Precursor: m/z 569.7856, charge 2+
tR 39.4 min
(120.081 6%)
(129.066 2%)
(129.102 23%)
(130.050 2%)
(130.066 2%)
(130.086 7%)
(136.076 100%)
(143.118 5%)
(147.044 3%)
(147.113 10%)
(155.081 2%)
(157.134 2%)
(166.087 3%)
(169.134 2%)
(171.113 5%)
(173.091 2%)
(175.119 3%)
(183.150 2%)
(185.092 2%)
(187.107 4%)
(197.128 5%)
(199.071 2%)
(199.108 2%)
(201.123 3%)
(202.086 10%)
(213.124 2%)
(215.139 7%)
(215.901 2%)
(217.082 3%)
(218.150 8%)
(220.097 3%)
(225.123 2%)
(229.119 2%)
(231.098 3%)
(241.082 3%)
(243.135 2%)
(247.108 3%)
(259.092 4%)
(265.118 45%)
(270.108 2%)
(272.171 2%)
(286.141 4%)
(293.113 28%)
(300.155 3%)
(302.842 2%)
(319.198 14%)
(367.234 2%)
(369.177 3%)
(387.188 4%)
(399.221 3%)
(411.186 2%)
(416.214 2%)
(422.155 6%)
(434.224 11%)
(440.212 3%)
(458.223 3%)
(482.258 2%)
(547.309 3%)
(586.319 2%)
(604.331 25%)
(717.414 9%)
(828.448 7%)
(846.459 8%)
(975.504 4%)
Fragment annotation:
147.113 y1 +K
218.150 y2 +A
319.198 y3 +T
434.224 y4 +D
547.309 y5 +L
604.331 y6 +G
717.414 y7 +I
846.459 y8 +E
975.504 y9 +E
293.113 b2 +YE
422.155 b3 +E
129.102 y1-H2O
130.086 y1-NH3
201.123 y2-NH3
416.214 y4-H2O
586.319 y6-H2O
828.448 y8-H2O
265.118 a2
143.118 int IG-CO
155.081 int TA-H2O
171.113 int IG
173.091 int TA
199.071 int DT-H2O
215.139 int EI-CO
217.082 int DT
225.123 int EI-H2O
229.119 int LD
231.098 int EE-CO
241.082 int EE-H2O
243.135 int EI
259.092 int EE
286.141 int GLD
300.155 int EIG
387.188 int GLDT
399.221 int IGLD
136.076 imm. Y
Candidates:
1. YEEIGLDTAK, probability 99%
PTMs: none; Error: +1.1 ppm; Backbone bonds with an ion: 9 of 9; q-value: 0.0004; Precursor neutral mass: 1137.557 Da; Order taken from the database: none

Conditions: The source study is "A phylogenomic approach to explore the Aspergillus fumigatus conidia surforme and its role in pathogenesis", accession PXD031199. Sample conditions: material: conidial surface peptides (trypsin shaving); medium: potato dextrose agar. Protease used: trypsin. Instrument for these spectra: Q Exactive HF.